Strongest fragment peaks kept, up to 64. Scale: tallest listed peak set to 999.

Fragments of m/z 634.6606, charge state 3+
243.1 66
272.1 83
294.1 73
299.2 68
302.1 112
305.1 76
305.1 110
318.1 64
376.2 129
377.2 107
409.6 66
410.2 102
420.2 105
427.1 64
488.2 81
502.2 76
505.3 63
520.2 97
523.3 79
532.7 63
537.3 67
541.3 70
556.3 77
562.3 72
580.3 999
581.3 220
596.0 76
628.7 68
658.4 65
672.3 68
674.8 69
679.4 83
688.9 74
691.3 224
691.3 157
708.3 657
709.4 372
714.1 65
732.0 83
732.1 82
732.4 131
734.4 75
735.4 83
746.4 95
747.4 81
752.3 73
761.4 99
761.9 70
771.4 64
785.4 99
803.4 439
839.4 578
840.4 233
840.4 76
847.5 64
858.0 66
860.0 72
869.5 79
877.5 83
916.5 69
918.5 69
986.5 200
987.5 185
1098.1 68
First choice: LAM[Oxidation]LGMLGLFMQGFATGK
Chance of being right: 55%
Close rivals: LAMLGM[Oxidation]LGLFMQGFATGK [45%]
Fragment matches, assuming the first:
243.1 66 = ?
272.1 83 = ?
294.1 73 = ?
299.2 68 = ?
302.1 112 = ?
305.1 76 = ?
305.1 110 = y3
318.1 64 = ?
376.2 129 = y4
377.2 107 = ?
409.6 66 = ?
410.2 102 = ?
420.2 105 = y8++
427.1 64 = b4-H2O
488.2 81 = ?
502.2 76 = b5
505.3 63 = y5-H2O
520.2 97 = ?
523.3 79 = y5
532.7 63 = ?
537.3 67 = ?
541.3 70 = ?
556.3 77 = ?
562.3 72 = y6-H2O
580.3 999 = y6
581.3 220 = y6 isotope
596.0 76 = ?
628.7 68 = ?
658.4 65 = ?
672.3 68 = ?
674.8 69 = ?
679.4 83 = ?
688.9 74 = ?
691.3 224 = y7-NH3
691.3 157 = ?
708.3 657 = y7
709.4 372 = y7 isotope
714.1 65 = ?
732.0 83 = ?
732.1 82 = ?
732.4 131 = ?
734.4 75 = ?
735.4 83 = ?
746.4 95 = b7
747.4 81 = ?
752.3 73 = ?
761.4 99 = ?
761.9 70 = ?
771.4 64 = ?
785.4 99 = b8-H2O
803.4 439 = b8
839.4 578 = y8
840.4 233 = y8 isotope
840.4 76 = ?
847.5 64 = ?
858.0 66 = ?
860.0 72 = ?
869.5 79 = b17-H2O++
877.5 83 = ?
916.5 69 = b9
918.5 69 = ?
986.5 200 = y9
987.5 185 = ?
1098.1 68 = ?

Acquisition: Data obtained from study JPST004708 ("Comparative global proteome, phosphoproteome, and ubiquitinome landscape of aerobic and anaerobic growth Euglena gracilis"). The sample material stems from Euglena gracilis. Guanidine lysis, reduction/alkylation, methanol/chloroform precipitation, Trypsin/Lys-C digestion; K-epsilon-GG peptide immunoaffinity enrichment; nanoElute 2 LC with timsTOF HT, 60 min DDA, FragPipe search. Conditions of this sample: strain: NIES-48; material: cells; treatment: aerobic; medium: nitrogen-free modified Cramer-Myers medium pH 3.5; extract: K-epsilon-GG ubiquitin remnant peptide enrichment; method: timsTOF HT, 60 min gradient, DDA. Proteins were subjected to digestion with trypsin. Fragment tolerance: 0.5 m/z.